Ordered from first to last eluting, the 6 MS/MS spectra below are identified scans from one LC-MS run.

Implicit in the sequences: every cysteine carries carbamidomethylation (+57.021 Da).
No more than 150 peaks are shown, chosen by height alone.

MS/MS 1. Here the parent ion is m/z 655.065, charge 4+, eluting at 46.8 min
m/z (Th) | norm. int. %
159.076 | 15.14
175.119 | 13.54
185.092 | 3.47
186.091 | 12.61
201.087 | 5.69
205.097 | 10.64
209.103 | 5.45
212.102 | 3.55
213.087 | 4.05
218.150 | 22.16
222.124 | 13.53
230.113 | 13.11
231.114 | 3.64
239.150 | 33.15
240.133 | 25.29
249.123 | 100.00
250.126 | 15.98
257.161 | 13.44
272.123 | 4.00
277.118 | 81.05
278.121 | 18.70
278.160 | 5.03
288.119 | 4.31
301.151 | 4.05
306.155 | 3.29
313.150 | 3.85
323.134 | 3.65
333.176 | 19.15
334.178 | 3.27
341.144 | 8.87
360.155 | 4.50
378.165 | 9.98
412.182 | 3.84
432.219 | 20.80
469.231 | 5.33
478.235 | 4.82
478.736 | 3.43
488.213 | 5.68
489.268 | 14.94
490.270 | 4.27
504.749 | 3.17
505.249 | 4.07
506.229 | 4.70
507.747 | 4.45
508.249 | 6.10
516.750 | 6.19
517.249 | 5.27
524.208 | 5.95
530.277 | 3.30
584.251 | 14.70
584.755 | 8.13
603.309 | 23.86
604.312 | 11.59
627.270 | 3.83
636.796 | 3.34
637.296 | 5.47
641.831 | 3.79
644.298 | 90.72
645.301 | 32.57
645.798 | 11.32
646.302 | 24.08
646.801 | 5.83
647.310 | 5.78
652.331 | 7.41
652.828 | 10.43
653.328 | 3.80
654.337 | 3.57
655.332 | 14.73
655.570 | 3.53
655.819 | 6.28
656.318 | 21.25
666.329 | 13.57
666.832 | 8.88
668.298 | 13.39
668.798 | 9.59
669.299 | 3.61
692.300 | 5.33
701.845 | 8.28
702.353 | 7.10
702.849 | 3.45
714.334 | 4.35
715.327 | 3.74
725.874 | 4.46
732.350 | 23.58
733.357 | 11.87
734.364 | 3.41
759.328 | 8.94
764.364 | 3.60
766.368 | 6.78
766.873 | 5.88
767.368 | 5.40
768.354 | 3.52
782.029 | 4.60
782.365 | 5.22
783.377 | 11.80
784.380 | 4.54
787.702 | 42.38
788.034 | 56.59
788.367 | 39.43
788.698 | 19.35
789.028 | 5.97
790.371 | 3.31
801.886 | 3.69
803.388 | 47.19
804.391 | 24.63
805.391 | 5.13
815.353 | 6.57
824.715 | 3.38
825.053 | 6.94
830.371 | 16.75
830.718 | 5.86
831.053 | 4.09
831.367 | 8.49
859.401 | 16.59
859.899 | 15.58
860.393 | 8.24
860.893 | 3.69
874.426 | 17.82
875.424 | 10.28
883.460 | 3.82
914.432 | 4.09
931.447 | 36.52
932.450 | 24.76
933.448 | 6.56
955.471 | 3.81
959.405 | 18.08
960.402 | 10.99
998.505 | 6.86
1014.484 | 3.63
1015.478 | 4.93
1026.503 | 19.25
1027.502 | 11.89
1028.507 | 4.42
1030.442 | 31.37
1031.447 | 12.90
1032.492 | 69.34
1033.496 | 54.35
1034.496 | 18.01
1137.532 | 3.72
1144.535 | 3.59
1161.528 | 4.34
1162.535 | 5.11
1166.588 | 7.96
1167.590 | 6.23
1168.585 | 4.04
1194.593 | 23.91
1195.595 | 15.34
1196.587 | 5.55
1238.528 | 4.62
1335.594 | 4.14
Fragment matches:
- y1, 175.119
- y3, 432.219
- y5, 644.298
- y6, 759.328
- y7, 830.371
- y8, 959.405
- y9, 1030.442
- y10++, 584.251
- y11, 1238.528
- y12, 1335.594
- y12++, 668.298
- y22+++, 787.702
- b2, 257.161
- b12++, 641.831
- b14++, 725.874
- y5-NH3, 627.270
- b2-H2O, 239.150
- b2-NH3, 240.133
- b11-NH3, 1194.593
- internal AEA, 272.123
- internal DAT, 288.119
- internal PAH, 306.155
- internal PDQ, 341.144
- y10++ isotope, 584.755
- y5 isotope, 645.301
- y5 2nd isotope, 646.302
- y5 3rd isotope, 647.310
- y12++ isotope, 668.798
- y12++ 2nd isotope, 669.299
- y22+++ isotope, 788.034
- y22+++ 2nd isotope, 788.367
- y22+++ 3rd isotope, 788.698
- y7 isotope, 831.367
- y8 isotope, 960.402
- y9 isotope, 1031.447
- b11-NH3 isotope, 1195.595
Suggested sequence: KQPVMRPSDATAPAHAEADPDQER [90%]
Matched intensity: 34%; Observed mass: 2616.231 Da; Residues whose order the peaks leave open: K1-Q2, P3-A12, P20-D21, Q22-E23

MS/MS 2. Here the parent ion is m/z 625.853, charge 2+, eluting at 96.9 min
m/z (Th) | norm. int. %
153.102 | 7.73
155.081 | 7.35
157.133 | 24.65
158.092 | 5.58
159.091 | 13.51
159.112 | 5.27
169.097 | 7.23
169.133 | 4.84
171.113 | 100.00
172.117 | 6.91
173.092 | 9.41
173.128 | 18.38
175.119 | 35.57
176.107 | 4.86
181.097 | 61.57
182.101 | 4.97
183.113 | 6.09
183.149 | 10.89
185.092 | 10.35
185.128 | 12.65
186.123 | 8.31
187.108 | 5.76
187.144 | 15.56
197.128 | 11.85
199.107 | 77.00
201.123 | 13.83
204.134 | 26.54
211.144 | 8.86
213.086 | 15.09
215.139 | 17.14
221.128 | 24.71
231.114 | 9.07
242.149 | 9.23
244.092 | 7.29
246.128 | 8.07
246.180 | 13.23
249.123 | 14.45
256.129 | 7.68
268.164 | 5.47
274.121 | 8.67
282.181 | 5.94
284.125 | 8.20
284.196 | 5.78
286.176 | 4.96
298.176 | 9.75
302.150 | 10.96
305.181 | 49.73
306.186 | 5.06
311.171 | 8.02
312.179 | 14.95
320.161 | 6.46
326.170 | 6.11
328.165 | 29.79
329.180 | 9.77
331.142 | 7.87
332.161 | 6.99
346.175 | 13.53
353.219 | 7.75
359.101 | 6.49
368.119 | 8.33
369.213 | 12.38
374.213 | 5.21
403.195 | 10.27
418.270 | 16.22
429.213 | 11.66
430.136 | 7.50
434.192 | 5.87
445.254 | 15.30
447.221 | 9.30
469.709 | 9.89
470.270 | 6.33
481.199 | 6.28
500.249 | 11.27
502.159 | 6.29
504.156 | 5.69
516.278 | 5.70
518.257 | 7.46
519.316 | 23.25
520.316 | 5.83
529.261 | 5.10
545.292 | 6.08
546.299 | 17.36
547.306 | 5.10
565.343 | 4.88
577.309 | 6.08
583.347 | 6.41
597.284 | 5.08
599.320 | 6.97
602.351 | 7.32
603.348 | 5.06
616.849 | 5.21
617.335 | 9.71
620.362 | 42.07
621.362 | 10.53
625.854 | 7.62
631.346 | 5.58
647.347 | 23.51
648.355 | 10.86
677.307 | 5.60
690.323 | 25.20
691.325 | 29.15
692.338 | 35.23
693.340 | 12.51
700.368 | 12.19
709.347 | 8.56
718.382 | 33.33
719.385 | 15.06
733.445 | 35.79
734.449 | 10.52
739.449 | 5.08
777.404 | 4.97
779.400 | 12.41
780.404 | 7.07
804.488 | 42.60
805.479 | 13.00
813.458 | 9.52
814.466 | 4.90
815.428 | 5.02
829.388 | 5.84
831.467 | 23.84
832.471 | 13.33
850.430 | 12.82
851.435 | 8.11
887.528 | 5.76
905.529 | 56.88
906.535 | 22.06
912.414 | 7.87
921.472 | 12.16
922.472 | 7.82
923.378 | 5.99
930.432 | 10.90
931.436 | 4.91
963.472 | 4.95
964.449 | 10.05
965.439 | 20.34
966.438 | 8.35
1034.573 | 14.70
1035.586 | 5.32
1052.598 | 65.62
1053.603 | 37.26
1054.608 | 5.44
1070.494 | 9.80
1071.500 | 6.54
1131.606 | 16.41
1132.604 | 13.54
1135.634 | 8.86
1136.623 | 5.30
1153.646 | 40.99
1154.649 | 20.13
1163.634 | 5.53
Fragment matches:
- y2, 204.134
- y3, 305.181
- y4, 418.270
- y5, 519.316
- y6, 620.362
- y7, 733.445
- y8, 804.488
- y9, 905.529
- y10, 1052.598
- y11, 1153.646
- b2, 199.107
- b3, 346.175
- b4, 447.221
- b5, 518.257
- b6, 631.346
- y2-H2O, 186.123
- y2-NH3, 187.108
- y6-H2O, 602.351
- y11-H2O, 1135.634
- y11-NH3, 1136.623
- b2-H2O, 181.097
- b3-H2O, 328.165
- b4-H2O, 429.213
- b5-H2O, 500.249
- b8-H2O, 815.428
- a2, 171.113
- a6, 603.348
- precursor-H2O++, 616.849
- precursor-NH3++, 617.335
- precursor++, 625.854
- internal TA-H2O, 155.081
- internal AL-CO, 157.133
- internal TA, 173.092
- internal AL, 185.128
- internal LT-CO, 187.144
- internal LT-H2O, 197.128
- internal LT, 215.139
- internal TF-CO, 221.128
- internal TF-H2O, 231.114
- internal TF, 249.123
- internal TAL-H2O, 268.164
- internal TAL, 286.176
- internal FTA-H2O, 302.150
- internal FTA, 320.161
- a2 isotope, 172.117
- b2-H2O isotope, 182.101
- y3 isotope, 306.186
- y5 isotope, 520.316
- y6 isotope, 621.362
- y7 isotope, 734.449
- y9 isotope, 906.535
- y10 isotope, 1053.603
- y10 2nd isotope, 1054.608
- y11 isotope, 1154.649
Suggested sequence: PTFTALTTLTGK [99%]
Matched intensity: 53%; Observed mass: 1249.691 Da; Residues whose order the peaks leave open: G11-K12

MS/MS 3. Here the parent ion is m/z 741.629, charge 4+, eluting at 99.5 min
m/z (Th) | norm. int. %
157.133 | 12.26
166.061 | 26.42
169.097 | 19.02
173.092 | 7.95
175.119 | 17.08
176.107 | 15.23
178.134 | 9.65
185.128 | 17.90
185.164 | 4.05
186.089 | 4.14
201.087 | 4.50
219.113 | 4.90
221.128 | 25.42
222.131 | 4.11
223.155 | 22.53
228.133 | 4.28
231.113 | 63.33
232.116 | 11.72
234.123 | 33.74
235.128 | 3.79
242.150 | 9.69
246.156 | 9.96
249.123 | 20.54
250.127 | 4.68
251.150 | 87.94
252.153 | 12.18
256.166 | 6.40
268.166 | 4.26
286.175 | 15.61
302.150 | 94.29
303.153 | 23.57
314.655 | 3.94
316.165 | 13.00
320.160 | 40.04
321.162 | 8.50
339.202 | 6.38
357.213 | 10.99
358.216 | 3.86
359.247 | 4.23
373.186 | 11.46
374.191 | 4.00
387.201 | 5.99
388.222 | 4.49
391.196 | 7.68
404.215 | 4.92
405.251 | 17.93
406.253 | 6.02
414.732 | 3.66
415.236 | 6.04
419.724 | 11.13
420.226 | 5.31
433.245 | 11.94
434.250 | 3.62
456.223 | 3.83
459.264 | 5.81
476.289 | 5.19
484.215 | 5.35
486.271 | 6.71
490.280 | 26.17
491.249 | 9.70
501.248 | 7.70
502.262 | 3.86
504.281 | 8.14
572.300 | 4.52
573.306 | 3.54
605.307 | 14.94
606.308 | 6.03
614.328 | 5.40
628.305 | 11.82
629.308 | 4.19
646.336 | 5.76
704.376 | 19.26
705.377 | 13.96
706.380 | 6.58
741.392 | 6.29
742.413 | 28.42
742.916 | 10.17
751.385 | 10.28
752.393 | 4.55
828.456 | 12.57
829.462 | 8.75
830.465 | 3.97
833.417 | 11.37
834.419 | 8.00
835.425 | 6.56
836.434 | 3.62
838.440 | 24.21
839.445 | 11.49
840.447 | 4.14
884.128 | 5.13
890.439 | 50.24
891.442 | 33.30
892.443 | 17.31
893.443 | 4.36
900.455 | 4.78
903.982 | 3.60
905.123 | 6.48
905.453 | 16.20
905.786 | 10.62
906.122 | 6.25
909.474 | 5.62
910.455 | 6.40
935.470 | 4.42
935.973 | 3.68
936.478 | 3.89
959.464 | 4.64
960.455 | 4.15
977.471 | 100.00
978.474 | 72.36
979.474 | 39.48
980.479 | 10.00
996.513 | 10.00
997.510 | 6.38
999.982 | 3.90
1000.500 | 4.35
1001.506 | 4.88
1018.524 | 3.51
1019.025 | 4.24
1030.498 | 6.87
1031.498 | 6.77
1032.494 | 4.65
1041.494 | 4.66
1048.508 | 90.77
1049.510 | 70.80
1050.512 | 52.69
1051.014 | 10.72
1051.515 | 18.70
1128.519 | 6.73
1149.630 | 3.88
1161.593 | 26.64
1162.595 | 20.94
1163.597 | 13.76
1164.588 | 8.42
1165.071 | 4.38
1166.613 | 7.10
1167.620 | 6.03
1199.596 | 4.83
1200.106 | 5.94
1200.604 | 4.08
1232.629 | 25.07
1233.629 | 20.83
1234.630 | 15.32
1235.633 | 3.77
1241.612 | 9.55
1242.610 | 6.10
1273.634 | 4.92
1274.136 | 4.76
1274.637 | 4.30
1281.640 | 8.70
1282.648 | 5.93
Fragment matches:
- y4, 404.215
- y5, 491.249
- y6, 628.305
- y6++, 314.655
- y8, 838.440
- y8++, 419.724
- y9, 909.474
- y10, 996.513
- y12, 1166.613
- y13, 1281.640
- y18++, 935.470
- y19++, 999.982
- y23++, 1199.596
- y26+++, 905.123
- b2, 251.150
- b7, 751.385
- b15-NH3++, 833.417
- b16-H2O++, 890.439
- a2, 223.155
- internal PAF, 316.165
- internal IKD, 357.213
- internal PAFA, 387.201
- internal PAFAN, 501.248
- internal PAFANL, 614.328
- b2 isotope, 252.153
- internal IKD isotope, 358.216
- y8++ isotope, 420.226
- y6 isotope, 629.308
- b7 isotope, 752.393
- y8 isotope, 839.445
- y8 2nd isotope, 840.447
- y26+++ isotope, 905.453
- y26+++ 2nd isotope, 905.786
- y26+++ 3rd isotope, 906.122
- y18++ isotope, 935.973
- y18++ 2nd isotope, 936.478
- y10 isotope, 997.510
- y12 isotope, 1167.620
- y23++ isotope, 1200.106
- y23++ 2nd isotope, 1200.604
- y13 isotope, 1282.648
Suggested sequence: LHPAFANLTEAEM(ox)IKDGLSAPLHSGAEK [99%]
Matched intensity: 22%; Observed mass: 2962.487 Da; Residues whose order the peaks leave open: L1-H2, P3-F5, A6-N7, L8-T9, A11-K15, G17-L18, P21-L22, G25-K28
Another precursor seems to contribute: FTALASGEVDMLAR (2+, m/z 740.88): y1 175.119, y2 246.156, b2 249.123, b3 320.160, b4 433.245, y4 490.280, b5 504.281, y5 605.307, y6 704.376, y9 977.471, y10 1048.508, y11 1161.593, y12 1232.629

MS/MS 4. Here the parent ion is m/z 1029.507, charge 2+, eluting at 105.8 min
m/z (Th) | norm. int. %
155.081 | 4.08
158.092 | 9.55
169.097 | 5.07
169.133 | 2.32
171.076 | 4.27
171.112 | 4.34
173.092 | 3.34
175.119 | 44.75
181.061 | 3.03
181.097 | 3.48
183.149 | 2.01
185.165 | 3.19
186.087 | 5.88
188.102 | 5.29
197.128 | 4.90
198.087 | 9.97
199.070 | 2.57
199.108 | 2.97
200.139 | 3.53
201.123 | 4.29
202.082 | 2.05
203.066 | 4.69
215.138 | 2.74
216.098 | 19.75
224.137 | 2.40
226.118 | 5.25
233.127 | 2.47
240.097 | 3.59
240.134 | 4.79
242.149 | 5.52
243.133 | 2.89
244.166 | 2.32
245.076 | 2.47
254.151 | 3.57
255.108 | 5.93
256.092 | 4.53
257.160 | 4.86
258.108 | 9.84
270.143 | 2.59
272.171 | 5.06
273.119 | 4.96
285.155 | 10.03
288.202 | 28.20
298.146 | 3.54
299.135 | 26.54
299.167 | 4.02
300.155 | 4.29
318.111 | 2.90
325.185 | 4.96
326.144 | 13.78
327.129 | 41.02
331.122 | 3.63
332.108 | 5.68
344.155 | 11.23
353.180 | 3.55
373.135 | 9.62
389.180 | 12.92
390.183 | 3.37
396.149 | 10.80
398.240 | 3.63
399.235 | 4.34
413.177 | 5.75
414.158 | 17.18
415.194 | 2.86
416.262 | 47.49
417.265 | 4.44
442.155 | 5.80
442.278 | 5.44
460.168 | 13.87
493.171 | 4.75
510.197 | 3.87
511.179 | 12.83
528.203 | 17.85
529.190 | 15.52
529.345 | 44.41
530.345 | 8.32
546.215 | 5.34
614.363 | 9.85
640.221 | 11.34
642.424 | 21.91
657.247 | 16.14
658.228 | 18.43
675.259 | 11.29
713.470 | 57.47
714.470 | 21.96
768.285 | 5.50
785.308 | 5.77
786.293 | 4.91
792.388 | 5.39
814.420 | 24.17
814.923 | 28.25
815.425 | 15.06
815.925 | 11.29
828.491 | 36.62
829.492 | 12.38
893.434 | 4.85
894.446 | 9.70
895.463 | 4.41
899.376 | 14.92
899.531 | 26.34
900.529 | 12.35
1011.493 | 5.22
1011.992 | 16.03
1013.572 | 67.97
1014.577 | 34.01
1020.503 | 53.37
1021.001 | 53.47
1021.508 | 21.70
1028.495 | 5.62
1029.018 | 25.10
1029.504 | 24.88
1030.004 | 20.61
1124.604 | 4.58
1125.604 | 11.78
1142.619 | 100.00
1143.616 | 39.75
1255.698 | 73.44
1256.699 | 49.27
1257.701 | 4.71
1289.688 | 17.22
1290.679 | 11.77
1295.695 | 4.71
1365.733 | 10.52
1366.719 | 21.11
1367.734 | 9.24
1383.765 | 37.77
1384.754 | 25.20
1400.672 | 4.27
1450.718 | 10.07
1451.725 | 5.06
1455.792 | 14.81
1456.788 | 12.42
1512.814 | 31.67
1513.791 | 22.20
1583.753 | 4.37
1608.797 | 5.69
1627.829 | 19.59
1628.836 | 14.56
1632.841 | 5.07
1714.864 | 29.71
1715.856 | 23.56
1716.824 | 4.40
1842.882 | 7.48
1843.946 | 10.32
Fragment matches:
- y1, 175.119
- y2, 288.202
- y3, 416.262
- y4, 529.345
- y5, 642.424
- y6, 713.470
- y7, 828.491
- y8, 899.531
- y9, 1013.572
- y10, 1142.619
- y11, 1255.698
- y12, 1383.765
- y13, 1512.814
- y14, 1627.829
- y14++, 814.420
- y15, 1714.864
- b2, 216.098
- b3, 273.119
- b4, 344.155
- b6, 546.215
- b7, 675.259
- y1-NH3, 158.092
- y3-NH3, 399.235
- y10-H2O, 1124.604
- y10-NH3, 1125.604
- y12-H2O, 1365.733
- y12-NH3, 1366.719
- b2-H2O, 198.087
- b2-NH3, 199.070
- b3-H2O, 255.108
- b3-NH3, 256.092
- b4-H2O, 326.144
- b4-NH3, 327.129
- b5-H2O, 413.177
- b5-NH3, 414.158
- b6-H2O, 528.203
- b6-NH3, 529.190
- b7-H2O, 657.247
- b7-NH3, 658.228
- b8-H2O, 785.308
- b8-NH3, 786.293
- b9-NH3, 899.376
- a2, 188.102
- precursor-H2O++, 1020.503
- precursor++, 1029.504
- internal NA, 186.087
- internal SD, 203.066
- internal LE-CO, 215.138
- internal EQ-H2O, 240.097
- internal QL, 242.149
- internal LE, 243.133
- internal DE, 245.076
- internal EQ, 258.108
- internal DAL, 300.155
- internal GASD, 331.122
- internal SDE, 332.108
- internal DEQ, 373.135
- internal SDEQ, 460.168
- y3 isotope, 417.265
- y4 isotope, 530.345
- y6 isotope, 714.470
- y14++ isotope, 814.923
- y14++ 2nd isotope, 815.425
- y14++ 3rd isotope, 815.925
- y7 isotope, 829.492
- y8 isotope, 900.529
- y9 isotope, 1014.577
- precursor-H2O++ isotope, 1021.001
- precursor-H2O++ 2nd isotope, 1021.508
- precursor++ isotope, 1030.004
- y10 isotope, 1143.616
- y11 isotope, 1256.699
- y11 2nd isotope, 1257.701
- y14 isotope, 1628.836
- y15 isotope, 1715.856
Suggested sequence: QSGASDEQLENADALLQLR [99%]
Matched intensity: 76%; Observed mass: 2056.999 Da; Residues whose order the peaks leave open: Q1-S2

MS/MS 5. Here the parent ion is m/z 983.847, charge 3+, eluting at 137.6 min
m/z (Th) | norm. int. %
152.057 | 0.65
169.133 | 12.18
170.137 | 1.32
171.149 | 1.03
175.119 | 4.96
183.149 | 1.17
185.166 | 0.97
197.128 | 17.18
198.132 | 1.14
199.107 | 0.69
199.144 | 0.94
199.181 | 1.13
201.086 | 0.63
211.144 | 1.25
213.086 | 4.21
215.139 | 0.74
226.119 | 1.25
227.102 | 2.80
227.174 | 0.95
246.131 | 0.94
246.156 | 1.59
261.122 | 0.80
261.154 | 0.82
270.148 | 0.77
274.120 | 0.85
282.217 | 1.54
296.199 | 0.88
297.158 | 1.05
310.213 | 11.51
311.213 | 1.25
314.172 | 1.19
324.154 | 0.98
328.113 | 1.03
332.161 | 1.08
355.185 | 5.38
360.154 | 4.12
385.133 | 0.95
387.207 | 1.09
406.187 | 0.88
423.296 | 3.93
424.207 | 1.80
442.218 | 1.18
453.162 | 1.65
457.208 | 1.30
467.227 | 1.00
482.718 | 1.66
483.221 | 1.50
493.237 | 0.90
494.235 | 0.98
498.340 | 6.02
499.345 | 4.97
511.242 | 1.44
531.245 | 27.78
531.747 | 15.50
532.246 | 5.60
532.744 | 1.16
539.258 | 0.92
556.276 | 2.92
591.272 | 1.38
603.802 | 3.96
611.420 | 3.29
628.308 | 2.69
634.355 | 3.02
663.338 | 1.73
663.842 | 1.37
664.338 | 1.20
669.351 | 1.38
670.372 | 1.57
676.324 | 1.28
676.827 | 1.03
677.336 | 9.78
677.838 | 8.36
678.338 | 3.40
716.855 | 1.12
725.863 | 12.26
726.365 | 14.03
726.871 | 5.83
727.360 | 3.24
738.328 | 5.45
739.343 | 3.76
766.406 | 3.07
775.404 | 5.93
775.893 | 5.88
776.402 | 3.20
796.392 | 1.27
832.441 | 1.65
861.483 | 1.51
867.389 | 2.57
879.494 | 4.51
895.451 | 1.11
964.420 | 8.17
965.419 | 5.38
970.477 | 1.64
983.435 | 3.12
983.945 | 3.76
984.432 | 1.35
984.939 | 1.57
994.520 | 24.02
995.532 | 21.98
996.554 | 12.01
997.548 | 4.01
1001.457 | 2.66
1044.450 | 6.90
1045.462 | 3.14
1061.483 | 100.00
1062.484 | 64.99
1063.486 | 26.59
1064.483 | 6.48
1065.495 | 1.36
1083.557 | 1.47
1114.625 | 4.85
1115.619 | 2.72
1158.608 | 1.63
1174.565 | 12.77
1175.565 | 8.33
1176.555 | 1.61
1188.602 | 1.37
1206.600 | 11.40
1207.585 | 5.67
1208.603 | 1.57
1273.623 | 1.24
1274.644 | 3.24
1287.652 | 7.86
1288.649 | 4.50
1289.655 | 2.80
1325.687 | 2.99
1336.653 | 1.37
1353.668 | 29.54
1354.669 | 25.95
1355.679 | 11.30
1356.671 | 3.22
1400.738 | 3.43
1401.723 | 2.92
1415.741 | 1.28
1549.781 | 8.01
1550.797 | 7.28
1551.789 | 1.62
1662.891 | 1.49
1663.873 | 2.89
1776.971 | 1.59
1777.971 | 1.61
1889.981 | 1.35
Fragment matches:
- y1, 175.119
- y2, 246.156
- y3, 406.187
- y5, 591.272
- y6, 738.328
- y7, 867.389
- y8, 964.420
- y8++, 482.718
- y9, 1061.483
- y9++, 531.245
- y10, 1174.565
- y11, 1287.652
- y12, 1400.738
- b2, 199.144
- b3, 314.172
- b7, 766.406
- b8, 879.494
- b9, 994.520
- b11, 1206.600
- b11++, 603.802
- b12, 1353.668
- b12++, 677.336
- b13++, 725.863
- b14, 1549.781
- b14++, 775.404
- b15, 1662.891
- y9-NH3, 1044.450
- y19-H2O++, 1083.557
- b8-H2O, 861.483
- b11-H2O, 1188.602
- b13-H2O++, 716.855
- a2, 171.149
- internal PV-CO, 169.133
- internal LP-CO, 183.149
- internal PV, 197.128
- internal PE-CO, 199.107
- internal II-CO, 199.181
- internal LP, 211.144
- internal DP, 213.086
- internal LT, 215.139
- internal PE, 227.102
- internal II, 227.174
- internal PVI, 310.213
- internal PPE, 324.154
- internal DPD, 328.113
- internal PDF, 360.154
- internal PVII, 423.296
- internal PDFP, 457.208
- internal DLTH, 467.227
- internal PDFPV, 556.276
- internal PV-CO isotope, 170.137
- internal PV isotope, 198.132
- internal PVI isotope, 311.213
- y8++ isotope, 483.221
- y9++ isotope, 531.747
- y9++ 2nd isotope, 532.246
- y9++ 3rd isotope, 532.744
- b12++ isotope, 677.838
- b12++ 2nd isotope, 678.338
- b13++ isotope, 726.365
- b13++ 2nd isotope, 726.871
- y8 isotope, 965.419
- y9-NH3 isotope, 1045.462
- y9 isotope, 1062.484
- y9 2nd isotope, 1063.486
- y9 3rd isotope, 1064.483
- y10 isotope, 1175.565
- y11 isotope, 1288.649
- y11 2nd isotope, 1289.655
- b12 isotope, 1354.669
- b12 2nd isotope, 1355.679
- b12 3rd isotope, 1356.671
- b14 isotope, 1550.797
- b14 2nd isotope, 1551.789
Suggested sequence: VVDLTHTLDPDFPVIILPPEFGQCAR [99%]
Matched intensity: 78%; Observed mass: 2948.519 Da; Residues whose order the peaks leave open: L4-T7, P10-D11, G22-Q23

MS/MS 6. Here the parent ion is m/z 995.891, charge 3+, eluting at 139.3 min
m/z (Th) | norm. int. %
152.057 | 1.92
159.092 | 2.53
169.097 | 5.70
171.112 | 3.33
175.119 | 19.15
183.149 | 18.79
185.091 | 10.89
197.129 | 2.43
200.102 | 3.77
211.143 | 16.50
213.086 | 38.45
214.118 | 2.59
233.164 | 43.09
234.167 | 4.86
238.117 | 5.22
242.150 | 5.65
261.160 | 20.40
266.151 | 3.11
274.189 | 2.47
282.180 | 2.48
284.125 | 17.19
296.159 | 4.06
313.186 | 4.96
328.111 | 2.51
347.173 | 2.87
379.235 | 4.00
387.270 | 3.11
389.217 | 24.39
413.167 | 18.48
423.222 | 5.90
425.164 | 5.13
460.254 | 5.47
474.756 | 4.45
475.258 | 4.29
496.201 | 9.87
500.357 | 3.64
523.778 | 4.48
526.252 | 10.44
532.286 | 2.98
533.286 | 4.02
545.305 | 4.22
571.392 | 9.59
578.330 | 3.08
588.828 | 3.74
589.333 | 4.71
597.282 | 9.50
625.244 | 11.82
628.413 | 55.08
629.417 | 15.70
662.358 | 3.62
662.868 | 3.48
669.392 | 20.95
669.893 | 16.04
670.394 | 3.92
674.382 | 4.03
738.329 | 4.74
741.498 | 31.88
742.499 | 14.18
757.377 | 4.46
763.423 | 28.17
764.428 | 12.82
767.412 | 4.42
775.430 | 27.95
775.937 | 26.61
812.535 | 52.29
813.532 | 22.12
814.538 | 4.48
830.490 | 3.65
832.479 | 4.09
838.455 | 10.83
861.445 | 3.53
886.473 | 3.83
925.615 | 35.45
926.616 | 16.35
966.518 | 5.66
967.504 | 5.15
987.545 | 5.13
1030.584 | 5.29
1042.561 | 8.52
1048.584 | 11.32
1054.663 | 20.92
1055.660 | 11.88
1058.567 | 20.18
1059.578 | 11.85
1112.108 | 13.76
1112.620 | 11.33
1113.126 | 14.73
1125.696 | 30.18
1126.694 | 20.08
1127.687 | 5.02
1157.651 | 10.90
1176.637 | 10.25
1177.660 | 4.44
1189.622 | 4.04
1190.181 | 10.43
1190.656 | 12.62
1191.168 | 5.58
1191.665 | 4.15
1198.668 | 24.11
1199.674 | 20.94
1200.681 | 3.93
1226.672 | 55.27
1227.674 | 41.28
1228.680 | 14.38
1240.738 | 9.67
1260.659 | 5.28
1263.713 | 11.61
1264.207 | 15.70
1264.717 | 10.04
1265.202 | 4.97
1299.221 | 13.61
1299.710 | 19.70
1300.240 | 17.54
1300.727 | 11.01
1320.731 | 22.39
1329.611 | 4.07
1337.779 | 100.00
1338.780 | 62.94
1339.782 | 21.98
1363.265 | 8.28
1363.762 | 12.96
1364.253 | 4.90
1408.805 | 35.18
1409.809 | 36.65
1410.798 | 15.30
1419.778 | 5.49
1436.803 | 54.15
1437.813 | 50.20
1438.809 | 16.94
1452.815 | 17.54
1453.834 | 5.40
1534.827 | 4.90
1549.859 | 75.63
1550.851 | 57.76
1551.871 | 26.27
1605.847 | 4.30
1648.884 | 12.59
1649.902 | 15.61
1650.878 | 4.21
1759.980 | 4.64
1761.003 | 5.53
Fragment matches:
- y1, 175.119
- y2, 274.189
- y3, 387.270
- y4, 500.357
- y5, 571.392
- y6, 628.413
- y7, 741.498
- y8, 812.535
- y9, 925.615
- y10, 1054.663
- y11, 1125.696
- y12, 1240.738
- y13, 1337.779
- y13++, 669.392
- y14, 1452.815
- y15, 1549.859
- y15++, 775.430
- y17, 1759.980
- y22++, 1112.108
- y23++, 1190.181
- y24++, 1263.713
- y25++, 1299.221
- y26++, 1363.265
- y27++, 1419.778
- b2, 261.160
- b3, 389.217
- b4, 460.254
- b6, 763.423
- b9, 1058.567
- b11, 1226.672
- b12++, 662.358
- b13, 1436.803
- b15, 1648.884
- b18++, 966.518
- y13-NH3, 1320.731
- a2, 233.164
- a9, 1030.584
- a11, 1198.668
- a13, 1408.805
- internal PA, 169.097
- internal LG, 171.112
- internal PL-CO, 183.149
- internal PD-CO, 185.091
- internal QA, 200.102
- internal PL, 211.143
- internal PD, 213.086
- internal LQ, 242.150
- internal PAP, 266.151
- internal APL, 282.180
- internal PDA, 284.125
- internal PPT, 296.159
- internal LQA, 313.186
- internal DPD, 328.111
- internal QAF, 347.173
- internal PAPL, 379.235
- internal PDAE, 413.167
- internal PLPD, 423.222
- internal PDPD, 425.164
- internal PDPDA, 496.201
- internal PDAEL, 526.252
- internal PDPDAE, 625.244
- a2 isotope, 234.167
- y6 isotope, 629.417
- y13++ isotope, 669.893
- y13++ 2nd isotope, 670.394
- y7 isotope, 742.499
- b6 isotope, 764.428
- y15++ isotope, 775.937
- y8 isotope, 813.532
- y8 2nd isotope, 814.538
- y9 isotope, 926.616
- y10 isotope, 1055.660
- b9 isotope, 1059.578
- y11 isotope, 1126.694
- y11 2nd isotope, 1127.687
- a11 isotope, 1199.674
- a11 2nd isotope, 1200.681
- b11 isotope, 1227.674
- b11 2nd isotope, 1228.680
- y24++ isotope, 1264.207
- y24++ 2nd isotope, 1264.717
- y13 isotope, 1338.780
- y13 2nd isotope, 1339.782
- y26++ isotope, 1363.762
- y26++ 2nd isotope, 1364.253
- a13 isotope, 1409.809
- b13 isotope, 1437.813
- b13 2nd isotope, 1438.809
- y15 isotope, 1550.851
Suggested sequence: FLQAFRPPTPAPLPDPDAELALGALLVR [99%]
Matched intensity: 83%; Observed mass: 2984.651 Da; Residues whose order the peaks leave open: P7-T9, P10-A11

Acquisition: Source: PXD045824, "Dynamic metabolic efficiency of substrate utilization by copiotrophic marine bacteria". The study covers Alteromonas macleodii and Ruegeria pomeroyi DSS-3. Experimental condition: strain: DSS-3; material: cells; medium: acetate. The protein sample was treated with trypsin for digestion. The experiment used Orbitrap Fusion as its mass spectrometer.